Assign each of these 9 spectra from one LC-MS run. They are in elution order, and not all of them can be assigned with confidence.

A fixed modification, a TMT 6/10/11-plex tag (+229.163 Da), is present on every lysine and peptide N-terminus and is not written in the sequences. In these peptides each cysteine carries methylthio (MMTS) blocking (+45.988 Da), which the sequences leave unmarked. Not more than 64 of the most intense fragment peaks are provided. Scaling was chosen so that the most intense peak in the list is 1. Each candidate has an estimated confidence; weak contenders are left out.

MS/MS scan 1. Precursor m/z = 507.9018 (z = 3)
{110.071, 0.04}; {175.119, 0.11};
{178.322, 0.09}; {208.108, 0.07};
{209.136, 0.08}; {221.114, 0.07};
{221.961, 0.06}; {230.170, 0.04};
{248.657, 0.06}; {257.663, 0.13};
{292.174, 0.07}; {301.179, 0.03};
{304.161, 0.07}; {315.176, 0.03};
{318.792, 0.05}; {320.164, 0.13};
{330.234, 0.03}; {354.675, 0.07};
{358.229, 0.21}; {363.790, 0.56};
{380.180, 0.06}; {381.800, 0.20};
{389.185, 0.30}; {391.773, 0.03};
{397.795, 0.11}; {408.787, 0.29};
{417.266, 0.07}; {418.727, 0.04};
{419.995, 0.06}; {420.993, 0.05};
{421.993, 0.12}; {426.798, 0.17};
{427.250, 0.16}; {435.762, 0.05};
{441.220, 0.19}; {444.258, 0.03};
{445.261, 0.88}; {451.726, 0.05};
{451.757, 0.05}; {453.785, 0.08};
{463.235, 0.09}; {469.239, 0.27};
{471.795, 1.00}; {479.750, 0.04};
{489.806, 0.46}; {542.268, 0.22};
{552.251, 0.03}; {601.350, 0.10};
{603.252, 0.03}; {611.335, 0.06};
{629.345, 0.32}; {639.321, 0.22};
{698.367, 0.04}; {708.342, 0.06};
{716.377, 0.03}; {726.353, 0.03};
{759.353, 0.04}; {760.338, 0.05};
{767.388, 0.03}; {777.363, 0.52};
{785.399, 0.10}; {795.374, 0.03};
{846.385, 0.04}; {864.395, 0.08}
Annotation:
m/z 175.119: y1
m/z 304.161: y2
m/z 441.220: y3
m/z 221.114: y3^2
m/z 542.268: y4
m/z 639.321: y5
m/z 320.164: y5^2
m/z 358.229: b1
m/z 445.261: b2
m/z 629.345: b4
m/z 716.377: b5
m/z 708.342: y6-H3PO4
m/z 354.675: y6-H3PO4^2
m/z 795.374: y7-H3PO4
m/z 427.250: b2-H2O
m/z 611.335: b4-H2O
m/z 698.367: b5-H2O
m/z 785.399: b6-H3PO4
m/z 330.234: a1
m/z 417.266: a2
m/z 601.350: a4
m/z 110.071: imm(H)
m/z 230.170: tag ion
Peptide: QSPSSS(ph)PTHER, 98%
From protein: Choline-phosphate cytidylyltransferase A (Pcyt1a, P49586)
Observed mass: 1520.684 Da

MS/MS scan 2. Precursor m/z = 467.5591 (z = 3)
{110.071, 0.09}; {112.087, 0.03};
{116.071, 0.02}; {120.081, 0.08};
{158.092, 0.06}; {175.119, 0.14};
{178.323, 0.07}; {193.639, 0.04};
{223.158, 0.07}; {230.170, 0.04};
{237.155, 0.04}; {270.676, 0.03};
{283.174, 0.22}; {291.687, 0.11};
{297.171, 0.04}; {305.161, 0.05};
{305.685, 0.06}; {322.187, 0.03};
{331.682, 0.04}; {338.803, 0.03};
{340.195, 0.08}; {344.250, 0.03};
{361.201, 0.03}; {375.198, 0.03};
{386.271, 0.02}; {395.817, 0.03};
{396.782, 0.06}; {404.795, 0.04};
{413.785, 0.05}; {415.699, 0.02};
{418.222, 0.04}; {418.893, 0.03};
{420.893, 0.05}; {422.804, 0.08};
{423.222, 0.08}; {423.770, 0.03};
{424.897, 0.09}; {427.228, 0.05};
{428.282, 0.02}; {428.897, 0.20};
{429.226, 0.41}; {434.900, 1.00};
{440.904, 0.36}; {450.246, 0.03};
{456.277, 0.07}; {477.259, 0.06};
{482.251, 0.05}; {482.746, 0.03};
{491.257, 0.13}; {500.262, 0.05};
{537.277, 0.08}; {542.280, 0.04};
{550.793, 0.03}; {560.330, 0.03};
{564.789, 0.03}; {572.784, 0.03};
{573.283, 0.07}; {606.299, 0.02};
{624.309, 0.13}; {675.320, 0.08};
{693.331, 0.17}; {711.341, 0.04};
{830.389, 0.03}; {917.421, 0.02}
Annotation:
m/z 175.119: y1
m/z 322.187: y2
m/z 450.246: y3
m/z 537.277: y4
m/z 624.309: y5
m/z 386.271: b1
m/z 193.639: b1^2
m/z 237.155: b2^2
m/z 305.685: b3^2
m/z 158.092: y1-NH3
m/z 305.161: y2-NH3
m/z 606.299: y5-H2O
m/z 693.331: y6-H3PO4
m/z 830.389: y7-H3PO4
m/z 415.699: y7-H3PO4^2
m/z 917.421: y8-H3PO4
m/z 456.277: b2-NH3
m/z 297.171: b3-NH3^2
m/z 340.195: b4-H3PO4^2
m/z 427.228: b6-H3PO4^2
m/z 491.257: b7-H3PO4^2
m/z 564.789: b8-H3PO4^2
m/z 434.900: parent-H3PO4^3
m/z 110.071: imm(H)
m/z 112.087: imm(R-NH3)
m/z 120.081: imm(F)
m/z 230.170: tag ion
Peptide: RSHS(ph)SSQFR, 99%
From protein: Serine/threonine-protein phosphatase 2A 56 kDa regulatory subunit beta isoform (Ppp2r5b, Q6PD28)
Observed mass: 1399.655 Da

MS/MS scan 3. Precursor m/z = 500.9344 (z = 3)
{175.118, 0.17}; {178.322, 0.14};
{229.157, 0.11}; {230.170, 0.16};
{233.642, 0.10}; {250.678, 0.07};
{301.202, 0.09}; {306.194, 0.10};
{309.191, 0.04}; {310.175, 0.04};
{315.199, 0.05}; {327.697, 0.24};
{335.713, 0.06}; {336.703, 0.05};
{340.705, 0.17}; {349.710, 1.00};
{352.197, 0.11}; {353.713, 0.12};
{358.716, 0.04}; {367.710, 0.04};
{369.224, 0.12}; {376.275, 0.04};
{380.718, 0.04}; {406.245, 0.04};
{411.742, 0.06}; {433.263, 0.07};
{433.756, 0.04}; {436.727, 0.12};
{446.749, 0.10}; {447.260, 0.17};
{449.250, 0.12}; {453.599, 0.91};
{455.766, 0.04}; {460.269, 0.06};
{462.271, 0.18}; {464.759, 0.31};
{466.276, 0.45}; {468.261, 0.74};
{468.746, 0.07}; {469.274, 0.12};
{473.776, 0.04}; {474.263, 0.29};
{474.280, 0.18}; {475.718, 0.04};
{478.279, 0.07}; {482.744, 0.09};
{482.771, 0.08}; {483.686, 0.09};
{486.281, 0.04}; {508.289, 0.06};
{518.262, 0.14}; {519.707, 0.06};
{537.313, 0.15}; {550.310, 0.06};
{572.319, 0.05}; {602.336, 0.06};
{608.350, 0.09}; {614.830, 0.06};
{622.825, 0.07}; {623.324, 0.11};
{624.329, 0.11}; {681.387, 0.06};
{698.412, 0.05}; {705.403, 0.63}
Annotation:
m/z 175.118: y1
m/z 369.224: y3
m/z 466.276: y4
m/z 233.642: y4^2
m/z 537.313: y5
m/z 608.350: y6
m/z 705.403: y7
m/z 229.157: b2^2
m/z 315.199: b4^2
m/z 482.744: b7^2
m/z 518.262: b8^2
m/z 352.197: y3-NH3
m/z 449.250: y4-NH3
m/z 306.194: b4-H2O^2
m/z 698.412: b5-H3PO4
m/z 349.710: b5-H3PO4^2
m/z 433.756: b7-H3PO4^2
m/z 469.274: b8-H3PO4^2
m/z 230.170: tag ion
Peptide: ARATS(ph)PAAPPPR, 90% or ARAT(ph)SPAAPPPR, 10%
From protein: Synemin (Synm, Q70IV5)
Observed mass: 1499.781 Da

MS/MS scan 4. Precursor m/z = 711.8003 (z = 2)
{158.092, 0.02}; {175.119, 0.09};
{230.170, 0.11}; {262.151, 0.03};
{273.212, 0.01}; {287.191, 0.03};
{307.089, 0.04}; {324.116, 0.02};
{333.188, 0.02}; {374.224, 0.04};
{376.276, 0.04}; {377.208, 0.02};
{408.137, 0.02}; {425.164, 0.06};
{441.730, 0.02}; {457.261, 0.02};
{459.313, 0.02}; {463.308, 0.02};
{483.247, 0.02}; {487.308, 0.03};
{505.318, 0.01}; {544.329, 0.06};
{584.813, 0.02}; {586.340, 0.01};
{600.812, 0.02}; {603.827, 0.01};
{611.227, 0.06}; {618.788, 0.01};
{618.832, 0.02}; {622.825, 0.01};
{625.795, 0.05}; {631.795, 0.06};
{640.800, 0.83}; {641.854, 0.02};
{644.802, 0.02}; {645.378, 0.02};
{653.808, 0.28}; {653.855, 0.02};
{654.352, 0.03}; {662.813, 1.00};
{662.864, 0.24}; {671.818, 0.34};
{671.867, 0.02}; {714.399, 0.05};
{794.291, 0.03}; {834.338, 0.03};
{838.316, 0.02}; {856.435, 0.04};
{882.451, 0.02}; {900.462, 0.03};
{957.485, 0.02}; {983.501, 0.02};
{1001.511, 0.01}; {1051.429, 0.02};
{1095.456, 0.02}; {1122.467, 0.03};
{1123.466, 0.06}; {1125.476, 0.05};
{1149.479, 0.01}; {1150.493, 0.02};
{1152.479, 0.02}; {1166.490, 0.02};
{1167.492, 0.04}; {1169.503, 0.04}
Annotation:
m/z 175.119: y1
m/z 324.116: y2
m/z 425.164: y3
m/z 611.227: y5
m/z 287.191: b1
m/z 374.224: b2
m/z 487.308: b3
m/z 544.329: b4
m/z 645.378: b5
m/z 158.092: y1-NH3
m/z 307.089: y2-NH3
m/z 408.137: y3-NH3
m/z 838.316: y8-H3PO4
m/z 714.399: b6-H3PO4
m/z 900.462: b8-H3PO4
m/z 1001.511: b9-H3PO4
m/z 459.313: a3
m/z 662.813: parent-H3PO4^2
m/z 230.170: tag ion
Peptide: GSLGTS(ph)GETCR, 98%
From protein: Basement membrane-specific heparan sulfate proteoglycan core protein (Hspg2, Q05793)
Observed mass: 1421.586 Da

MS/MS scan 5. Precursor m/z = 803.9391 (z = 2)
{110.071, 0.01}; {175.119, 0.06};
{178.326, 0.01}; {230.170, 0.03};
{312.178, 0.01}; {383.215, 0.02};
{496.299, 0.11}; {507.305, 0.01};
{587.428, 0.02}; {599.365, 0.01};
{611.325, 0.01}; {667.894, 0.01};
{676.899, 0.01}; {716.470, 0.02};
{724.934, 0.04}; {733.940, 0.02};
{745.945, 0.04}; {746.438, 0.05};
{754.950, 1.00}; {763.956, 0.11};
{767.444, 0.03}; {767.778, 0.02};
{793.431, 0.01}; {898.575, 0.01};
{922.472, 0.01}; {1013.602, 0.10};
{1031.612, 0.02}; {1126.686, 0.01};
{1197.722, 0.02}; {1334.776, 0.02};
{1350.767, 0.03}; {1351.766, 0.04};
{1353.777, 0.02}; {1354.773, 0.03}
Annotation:
m/z 175.119: y1
m/z 312.178: y2
m/z 383.215: y3
m/z 496.299: y4
m/z 611.325: y5
m/z 587.428: b1
m/z 716.470: b2
m/z 793.431: y7-H3PO4
m/z 922.472: y8-H3PO4
m/z 898.575: b4-H3PO4
m/z 1013.602: b5-H3PO4
m/z 507.305: b5-H3PO4^2
m/z 1126.686: b6-H3PO4
m/z 1197.722: b7-H3PO4
m/z 599.365: b7-H3PO4^2
m/z 1334.776: b8-H3PO4
m/z 667.894: b8-H3PO4^2
m/z 754.950: parent-H3PO4^2
m/z 110.071: imm(H)
m/z 230.170: tag ion
Peptide: KELS(ph)DIAHR, 99%
Observed mass: 1605.864 Da

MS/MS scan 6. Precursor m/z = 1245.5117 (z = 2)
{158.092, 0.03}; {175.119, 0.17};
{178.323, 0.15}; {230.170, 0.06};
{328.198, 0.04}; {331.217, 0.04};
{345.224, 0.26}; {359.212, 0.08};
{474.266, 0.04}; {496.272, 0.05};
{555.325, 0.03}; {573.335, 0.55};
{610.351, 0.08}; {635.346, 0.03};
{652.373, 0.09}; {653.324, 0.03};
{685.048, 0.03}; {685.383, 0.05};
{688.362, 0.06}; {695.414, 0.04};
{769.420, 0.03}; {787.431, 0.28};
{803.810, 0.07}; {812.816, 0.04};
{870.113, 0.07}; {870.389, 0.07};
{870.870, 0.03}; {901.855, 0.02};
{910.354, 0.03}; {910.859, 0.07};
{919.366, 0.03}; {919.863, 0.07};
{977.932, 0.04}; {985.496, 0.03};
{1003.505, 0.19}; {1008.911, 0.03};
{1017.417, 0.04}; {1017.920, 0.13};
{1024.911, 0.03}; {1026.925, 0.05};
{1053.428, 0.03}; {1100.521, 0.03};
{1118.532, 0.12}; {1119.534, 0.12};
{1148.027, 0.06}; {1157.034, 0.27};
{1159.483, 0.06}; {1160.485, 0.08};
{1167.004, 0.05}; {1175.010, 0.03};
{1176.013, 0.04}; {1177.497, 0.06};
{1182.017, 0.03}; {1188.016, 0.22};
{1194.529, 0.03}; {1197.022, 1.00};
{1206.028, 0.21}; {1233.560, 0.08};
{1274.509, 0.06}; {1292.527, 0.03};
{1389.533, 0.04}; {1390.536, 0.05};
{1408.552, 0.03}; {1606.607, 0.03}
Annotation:
m/z 175.119: y1
m/z 345.224: y3
m/z 474.266: y4
m/z 573.335: y5
m/z 688.362: y6
m/z 787.431: y7
m/z 1003.505: y9
m/z 1118.532: y10
m/z 1233.560: y11
m/z 359.212: b1
m/z 496.272: b2
m/z 652.373: b3
m/z 158.092: y1-NH3
m/z 328.198: y3-NH3
m/z 555.325: y5-H2O
m/z 769.420: y7-H2O
m/z 985.496: y9-H2O
m/z 1100.521: y10-H2O
m/z 1017.417: y18-H3PO4^2
m/z 635.346: b3-NH3
m/z 870.389: b5-H3PO4
m/z 1159.483: b8-H3PO4
m/z 1274.509: b9-H3PO4
m/z 1389.533: b10-H3PO4
m/z 910.354: b14-H3PO4^2
m/z 331.217: a1
m/z 230.170: tag ion
m/z 1119.534: y10 isotope
m/z 1160.485: b8-H3PO4 isotope
m/z 1390.536: b10-H3PO4 isotope
Peptide: EHRCS(ph)SSDDDTDVDVEGLR, 50% or EHRCSSS(ph)DDDTDVDVEGLR, 30% or EHRCSS(ph)SDDDTDVDVEGLR, 20%
From protein: Pre-B-cell leukemia transcription factor-interacting protein 1 (Pbxip1, Q3TVI8)
Observed mass: 2489.009 Da

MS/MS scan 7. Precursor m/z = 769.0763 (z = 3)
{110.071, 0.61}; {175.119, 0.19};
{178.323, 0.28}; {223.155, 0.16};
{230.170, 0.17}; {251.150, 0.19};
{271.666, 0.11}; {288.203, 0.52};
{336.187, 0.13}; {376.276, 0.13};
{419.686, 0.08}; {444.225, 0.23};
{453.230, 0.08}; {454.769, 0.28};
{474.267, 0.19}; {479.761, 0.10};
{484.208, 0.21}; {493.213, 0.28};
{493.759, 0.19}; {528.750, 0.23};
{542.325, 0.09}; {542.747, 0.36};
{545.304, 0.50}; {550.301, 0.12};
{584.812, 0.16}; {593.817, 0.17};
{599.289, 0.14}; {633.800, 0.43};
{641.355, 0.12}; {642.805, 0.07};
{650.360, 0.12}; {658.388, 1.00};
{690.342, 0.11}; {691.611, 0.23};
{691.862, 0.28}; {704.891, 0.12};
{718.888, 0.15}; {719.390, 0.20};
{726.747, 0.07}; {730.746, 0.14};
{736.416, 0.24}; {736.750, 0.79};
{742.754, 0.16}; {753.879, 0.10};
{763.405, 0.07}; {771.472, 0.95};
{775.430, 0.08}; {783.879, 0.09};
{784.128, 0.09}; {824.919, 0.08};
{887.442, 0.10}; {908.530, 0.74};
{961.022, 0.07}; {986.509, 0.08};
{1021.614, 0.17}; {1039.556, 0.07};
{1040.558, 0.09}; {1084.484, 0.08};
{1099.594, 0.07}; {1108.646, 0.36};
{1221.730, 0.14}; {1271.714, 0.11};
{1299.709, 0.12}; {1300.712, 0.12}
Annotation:
m/z 175.119: y1
m/z 288.203: y2
m/z 474.267: y4
m/z 545.304: y5
m/z 658.388: y6
m/z 771.472: y7
m/z 908.530: y8
m/z 454.769: y8^2
m/z 1021.614: y9
m/z 1108.646: y10
m/z 1221.730: y11
m/z 493.213: b6^2
m/z 1084.484: b7
m/z 542.747: b7^2
m/z 599.289: b8^2
m/z 642.805: b9^2
m/z 641.355: y6-NH3
m/z 542.325: b3-H3PO4
m/z 271.666: b3-H3PO4^2
m/z 336.187: b4-H3PO4^2
m/z 419.686: b5-H2O^2
m/z 887.442: b6-H3PO4
m/z 444.225: b6-H3PO4^2
m/z 484.208: b6-H2O^2
m/z 986.509: b7-H3PO4
m/z 493.759: b7-H3PO4^2
m/z 1099.594: b8-H3PO4
m/z 550.301: b8-H3PO4^2
m/z 593.817: b9-H3PO4^2
m/z 633.800: b9-H2O^2
m/z 1299.709: b10-H3PO4
m/z 650.360: b10-H3PO4^2
m/z 690.342: b10-H2O^2
m/z 718.888: b11-H3PO4^2
m/z 775.430: b12-H3PO4^2
m/z 736.416: parent-H3PO4^3
m/z 763.405: parent-NH3^3
m/z 223.155: int. LH-CO
m/z 251.150: int. LH
m/z 110.071: imm(H)
m/z 230.170: tag ion
m/z 719.390: b11-H3PO4^2 isotope
m/z 1300.712: b10-H3PO4 isotope
Peptide: RSS(ph)ESEVLSLHLLAGELR, 60% or RS(ph)SESEVLSLHLLAGELR, 40%
From protein: Microtubule-actin cross-linking factor 1, isoforms 6/7 (Macf1, Q69ZZ9)
Observed mass: 2304.207 Da

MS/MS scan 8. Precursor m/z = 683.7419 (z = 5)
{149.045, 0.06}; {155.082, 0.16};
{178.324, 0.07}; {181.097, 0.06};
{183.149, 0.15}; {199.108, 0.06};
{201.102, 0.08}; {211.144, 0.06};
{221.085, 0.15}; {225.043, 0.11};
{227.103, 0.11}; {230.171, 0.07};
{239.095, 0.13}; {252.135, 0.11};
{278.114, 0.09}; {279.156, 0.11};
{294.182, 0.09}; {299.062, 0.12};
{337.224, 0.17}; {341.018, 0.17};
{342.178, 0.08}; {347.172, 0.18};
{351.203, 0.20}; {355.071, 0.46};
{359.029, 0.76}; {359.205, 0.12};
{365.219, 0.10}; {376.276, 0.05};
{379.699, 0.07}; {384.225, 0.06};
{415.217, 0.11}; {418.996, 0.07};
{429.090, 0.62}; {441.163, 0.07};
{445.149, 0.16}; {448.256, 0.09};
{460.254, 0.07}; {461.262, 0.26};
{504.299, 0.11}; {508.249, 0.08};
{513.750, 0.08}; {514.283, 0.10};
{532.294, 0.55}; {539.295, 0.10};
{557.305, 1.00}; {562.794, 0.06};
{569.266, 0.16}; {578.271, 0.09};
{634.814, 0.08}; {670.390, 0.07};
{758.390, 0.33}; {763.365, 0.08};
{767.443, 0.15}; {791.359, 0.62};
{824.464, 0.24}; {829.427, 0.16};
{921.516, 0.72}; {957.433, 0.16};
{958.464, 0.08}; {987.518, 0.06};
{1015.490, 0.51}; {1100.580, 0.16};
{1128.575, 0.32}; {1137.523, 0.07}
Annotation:
m/z 359.205: y3
m/z 460.254: y4
m/z 557.305: y5
m/z 279.156: y5^2
m/z 670.390: y6
m/z 767.443: y7
m/z 384.225: y7^2
m/z 824.464: y8
m/z 921.516: y9
m/z 461.262: y9^2
m/z 532.294: b4
m/z 758.390: b6
m/z 829.427: b7
m/z 958.464: b8
m/z 1015.490: b9
m/z 1128.575: b10
m/z 342.178: y3-NH3
m/z 539.295: y5-H2O
m/z 514.283: b4-H2O
m/z 504.299: a4
m/z 1100.580: a10
m/z 155.082: int. GP
m/z 181.097: int. TP-H2O
m/z 183.149: int. LP-CO
m/z 199.108: int. TP
m/z 211.144: int. LP
m/z 227.103: int. PE
m/z 252.135: int. GPP
m/z 294.182: int. PPV
m/z 351.203: int. PPVG
m/z 365.219: int. GLPP
m/z 441.163: int. PPPC
m/z 448.256: int. PPVGP
m/z 230.171: tag ion
Peptide: GSGTPEAEGLPPVGPPPCPS(ph)PTLPGPLPTPSR, 80% or GSGTPEAEGLPPVGPPPCPSPT(ph)LPGPLPTPSR, 10%
From protein: calcium/calmodulin-dependent protein kinase (Camk2b, Q5SVJ0)
Observed mass: 3413.673 Da

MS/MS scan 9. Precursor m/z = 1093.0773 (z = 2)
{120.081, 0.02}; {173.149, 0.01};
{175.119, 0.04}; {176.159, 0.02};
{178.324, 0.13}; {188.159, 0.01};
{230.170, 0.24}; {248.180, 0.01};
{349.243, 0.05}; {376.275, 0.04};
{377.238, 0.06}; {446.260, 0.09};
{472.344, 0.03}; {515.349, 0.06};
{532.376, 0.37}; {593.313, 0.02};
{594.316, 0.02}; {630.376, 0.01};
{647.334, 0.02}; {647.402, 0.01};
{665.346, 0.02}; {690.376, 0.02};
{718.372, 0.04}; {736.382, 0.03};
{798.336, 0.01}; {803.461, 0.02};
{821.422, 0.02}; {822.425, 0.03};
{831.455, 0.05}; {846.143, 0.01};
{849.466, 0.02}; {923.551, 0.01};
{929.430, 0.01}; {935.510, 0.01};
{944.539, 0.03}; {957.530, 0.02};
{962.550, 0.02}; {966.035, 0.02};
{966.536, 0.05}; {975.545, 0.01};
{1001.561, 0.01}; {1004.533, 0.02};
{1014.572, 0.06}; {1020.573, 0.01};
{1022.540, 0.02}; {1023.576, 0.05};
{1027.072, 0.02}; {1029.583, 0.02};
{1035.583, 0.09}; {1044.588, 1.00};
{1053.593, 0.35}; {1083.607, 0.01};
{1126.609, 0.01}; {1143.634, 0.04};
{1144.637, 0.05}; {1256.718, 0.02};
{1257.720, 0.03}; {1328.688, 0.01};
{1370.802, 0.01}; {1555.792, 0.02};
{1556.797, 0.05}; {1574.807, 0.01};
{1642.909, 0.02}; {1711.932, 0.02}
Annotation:
m/z 175.119: y1
m/z 532.376: y2
m/z 647.402: y3
m/z 923.551: y5
m/z 1143.634: y7
m/z 1256.718: y8
m/z 377.238: b1
m/z 929.430: b7
m/z 515.349: y2-NH3
m/z 630.376: y3-NH3
m/z 1126.609: y7-NH3
m/z 446.260: b2-H3PO4
m/z 647.334: b5-H3PO4
m/z 718.372: b6-H3PO4
m/z 798.336: b6-H2O
m/z 831.455: b7-H3PO4
m/z 944.539: b8-H3PO4
m/z 1001.561: b9-H3PO4
m/z 1555.792: b13-H3PO4
m/z 349.243: a1
m/z 120.081: imm(F)
m/z 230.170: tag ion
m/z 1144.637: y7 isotope
Peptide: FS(ph)GGSAIIGYYLDKR, 80% or FSGGS(ph)AIIGYYLDKR, 15%
From protein: Myomesin 2 (Myom2, Q14BI5)
Observed mass: 2184.140 Da

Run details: Derived from Mus musculus. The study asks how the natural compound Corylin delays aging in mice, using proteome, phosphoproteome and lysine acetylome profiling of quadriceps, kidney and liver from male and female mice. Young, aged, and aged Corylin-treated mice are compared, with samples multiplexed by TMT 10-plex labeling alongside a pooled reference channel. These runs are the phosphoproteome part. Experimental condition: strain: C57BL/6J; material: quadriceps muscle; extract: TiO2 phosphopeptide enrichment (acetyl-lysine flow-through); sex: male; mixed groups: young, aged, aged + Corylin, pooled reference. Digestion: trypsin. Instrument = Orbitrap Fusion Lumos.